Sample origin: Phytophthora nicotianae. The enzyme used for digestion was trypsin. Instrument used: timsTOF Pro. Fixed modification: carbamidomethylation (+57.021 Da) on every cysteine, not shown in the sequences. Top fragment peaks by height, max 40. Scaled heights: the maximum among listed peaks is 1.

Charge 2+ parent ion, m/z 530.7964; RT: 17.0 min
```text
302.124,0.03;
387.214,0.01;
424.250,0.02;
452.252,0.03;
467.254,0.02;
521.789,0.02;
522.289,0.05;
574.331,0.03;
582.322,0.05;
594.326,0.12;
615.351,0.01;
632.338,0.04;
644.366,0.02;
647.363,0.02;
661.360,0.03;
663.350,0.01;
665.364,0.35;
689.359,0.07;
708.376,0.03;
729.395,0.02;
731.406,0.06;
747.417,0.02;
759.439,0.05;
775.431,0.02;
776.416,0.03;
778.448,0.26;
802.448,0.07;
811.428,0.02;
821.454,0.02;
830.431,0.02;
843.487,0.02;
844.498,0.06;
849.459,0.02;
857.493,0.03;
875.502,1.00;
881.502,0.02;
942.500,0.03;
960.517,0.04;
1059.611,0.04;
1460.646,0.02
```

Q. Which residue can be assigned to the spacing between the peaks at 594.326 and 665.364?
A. A difference of 71.038 is observed; it matches alanine (A), residue mass 71.037.

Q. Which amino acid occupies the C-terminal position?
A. That is lysine (K).

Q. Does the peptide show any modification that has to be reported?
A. No, none to report.

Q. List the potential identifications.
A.
1. GQPLAAAGTFK	confident, 99%

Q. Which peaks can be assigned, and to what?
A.
452.252 y4
521.789 parent-H2O^2
594.326 y6
665.364 y7
778.448 y8
857.493 y9-H2O
875.502 y9

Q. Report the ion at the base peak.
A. Ion: y9. m/z: 875.502. Corresponds to the last 9 residues (PLAAAGTFK), charge 1+.

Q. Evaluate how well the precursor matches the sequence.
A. From the calculated m/z, 530.7929, an error of +6.5 ppm follows.